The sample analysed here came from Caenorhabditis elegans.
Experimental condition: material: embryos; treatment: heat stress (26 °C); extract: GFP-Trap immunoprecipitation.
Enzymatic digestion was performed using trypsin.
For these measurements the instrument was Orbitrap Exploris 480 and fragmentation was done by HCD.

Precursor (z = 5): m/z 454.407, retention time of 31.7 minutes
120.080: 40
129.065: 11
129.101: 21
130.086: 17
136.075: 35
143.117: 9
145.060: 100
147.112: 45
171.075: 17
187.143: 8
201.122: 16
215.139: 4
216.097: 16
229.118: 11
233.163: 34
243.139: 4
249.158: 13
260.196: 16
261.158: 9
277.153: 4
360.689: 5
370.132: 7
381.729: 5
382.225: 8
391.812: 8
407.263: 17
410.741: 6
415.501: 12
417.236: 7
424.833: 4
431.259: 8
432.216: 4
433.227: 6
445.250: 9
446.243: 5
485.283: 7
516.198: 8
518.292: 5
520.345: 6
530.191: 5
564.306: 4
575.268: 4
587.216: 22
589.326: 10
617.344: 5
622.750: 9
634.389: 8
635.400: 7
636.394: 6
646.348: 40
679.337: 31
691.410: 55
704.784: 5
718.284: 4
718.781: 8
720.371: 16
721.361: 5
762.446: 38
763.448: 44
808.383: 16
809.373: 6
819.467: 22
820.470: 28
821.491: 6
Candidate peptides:
1. LEYNYNSHNVYIMADKQK + a calcium ion in place of two protons (+37.947 Da) (site open) (low, 40%)
2. none of these (low, 60%)
Measured neutral mass: 2266.999 Da
Annotation:
- y1-H2O, 129.101
- y1-NH3, 130.086
- Y immonium, 136.075
- y1, 147.112
- y6++, 360.689
- y7++, 417.236
- y4, 518.292
- b8++, 530.191
- b9++, 587.216
- y5, 589.326
- b11++, 718.284
- y6, 720.371